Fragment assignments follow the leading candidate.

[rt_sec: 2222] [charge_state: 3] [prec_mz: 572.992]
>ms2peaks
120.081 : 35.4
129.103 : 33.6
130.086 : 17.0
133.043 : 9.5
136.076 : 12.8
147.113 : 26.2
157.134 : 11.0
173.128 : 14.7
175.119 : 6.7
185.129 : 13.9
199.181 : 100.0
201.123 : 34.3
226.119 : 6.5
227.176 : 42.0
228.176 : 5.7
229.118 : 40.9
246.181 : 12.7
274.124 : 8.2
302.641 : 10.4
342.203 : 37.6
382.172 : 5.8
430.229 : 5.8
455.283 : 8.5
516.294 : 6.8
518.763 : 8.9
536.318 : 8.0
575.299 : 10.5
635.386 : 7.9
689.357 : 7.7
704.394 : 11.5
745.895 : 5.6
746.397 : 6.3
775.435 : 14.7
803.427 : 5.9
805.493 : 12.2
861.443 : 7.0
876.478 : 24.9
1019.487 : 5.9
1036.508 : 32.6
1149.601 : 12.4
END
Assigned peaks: 147.113 is y1 +K | 246.181 is y2 +V | 704.394 is y6 | 775.435 is y7 +A | 876.478 is y8 +T | 1036.508 is y9 +C[Carbamidomethyl] | 518.763 is y9^2 | 1149.601 is y10 +L | 575.299 is y10^2 | 689.357 is y12^2 +DI | 745.895 is y13^2 +I | 227.176 is b2 +LL | 455.283 is b4 +ID | 129.103 is y1-H2O | 130.086 is y1-NH3 | 430.229 is y8-NH3^2 | 1019.487 is y9-NH3 | 199.181 is a2 | 201.123 is int. ID-CO | 229.118 is int. ID | 274.124 is int. LC[Carbamidomethyl] | 342.203 is int. LID | 133.043 is immonium C(cam) | 746.397 is y13^2 isotope
Best match: LLIDILC[Carbamidomethyl]TASNKEVK, 99%
Mods: carbamidomethylation on C7 | Calculated mass: 1715.9492 Da | Share of listed intensity explained: 75% | Cleavages seen: 10 of 14 | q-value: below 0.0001 | Source protein: Annexin (EmuJ_000243600, A0A087W1V1) | Organism: Echinococcus multilocularis

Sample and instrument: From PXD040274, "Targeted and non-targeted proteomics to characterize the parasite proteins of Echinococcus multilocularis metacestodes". Derived from Echinococcus multilocularis. Recorded for this sample: material: metacestode vesicle tissue; method: nanoLC C18, Q Exactive, data-dependent label-free. Proteins were proteolysed with trypsin. The fragments were produced by HCD.